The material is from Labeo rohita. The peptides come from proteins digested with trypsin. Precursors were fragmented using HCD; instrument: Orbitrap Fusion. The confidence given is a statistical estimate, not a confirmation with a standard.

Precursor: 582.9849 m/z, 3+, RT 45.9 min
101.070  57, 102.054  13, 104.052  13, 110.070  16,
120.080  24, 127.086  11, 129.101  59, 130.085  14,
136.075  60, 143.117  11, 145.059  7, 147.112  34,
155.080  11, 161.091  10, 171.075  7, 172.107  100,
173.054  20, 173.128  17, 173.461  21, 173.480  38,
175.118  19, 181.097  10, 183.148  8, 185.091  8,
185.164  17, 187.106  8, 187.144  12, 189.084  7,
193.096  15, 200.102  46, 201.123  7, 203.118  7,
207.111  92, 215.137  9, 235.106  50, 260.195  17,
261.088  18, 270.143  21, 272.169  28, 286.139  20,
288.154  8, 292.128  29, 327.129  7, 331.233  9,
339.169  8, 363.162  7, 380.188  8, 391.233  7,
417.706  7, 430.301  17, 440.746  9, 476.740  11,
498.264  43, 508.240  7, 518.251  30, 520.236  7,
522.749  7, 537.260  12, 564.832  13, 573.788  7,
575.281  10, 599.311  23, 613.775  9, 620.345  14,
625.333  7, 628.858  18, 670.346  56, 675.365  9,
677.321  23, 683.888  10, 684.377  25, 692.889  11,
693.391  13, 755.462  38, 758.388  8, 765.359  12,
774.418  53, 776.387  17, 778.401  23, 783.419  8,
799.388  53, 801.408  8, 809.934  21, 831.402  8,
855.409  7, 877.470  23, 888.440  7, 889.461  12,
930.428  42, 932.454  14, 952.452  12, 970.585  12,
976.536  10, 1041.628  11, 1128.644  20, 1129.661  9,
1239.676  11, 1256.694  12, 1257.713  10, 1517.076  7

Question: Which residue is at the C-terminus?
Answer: The residue is lysine (K).

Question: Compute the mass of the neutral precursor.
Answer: Mass (neutral) 1745.933 Da, computed as (m/z − 1.00728) × 3.

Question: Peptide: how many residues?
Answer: 16 residues.

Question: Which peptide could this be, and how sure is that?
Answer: [Carbamidomethyl]-AAYQQSASKPLDVALK [0.85]

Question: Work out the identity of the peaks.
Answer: y1 = 147.11, y2 = 260.20, y3 = 331.23, y4 = 430.30, y7 = 755.46, y9 = 970.59, y10 = 1041.63, y11 = 1128.64, y11++ = 564.83, y12++ = 628.86, y13++ = 692.89, y14++ = 774.42, y15++ = 809.93, b2 = 200.10, b3 = 363.16, y1-H2O = 129.10, y1-NH3 = 130.09, y12-NH3 = 1239.68, y12-NH3++ = 620.35, y13-H2O++ = 683.89, y13-NH3++ = 684.38, a1 = 101.07, a2 = 172.11, internal-DVA = 286.14, imm. Y = 136.08, y13++ 13C = 693.39

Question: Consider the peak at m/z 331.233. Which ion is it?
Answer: m/z 331.233 represents y3, namely the last 3 residues (ALK), charge 1+.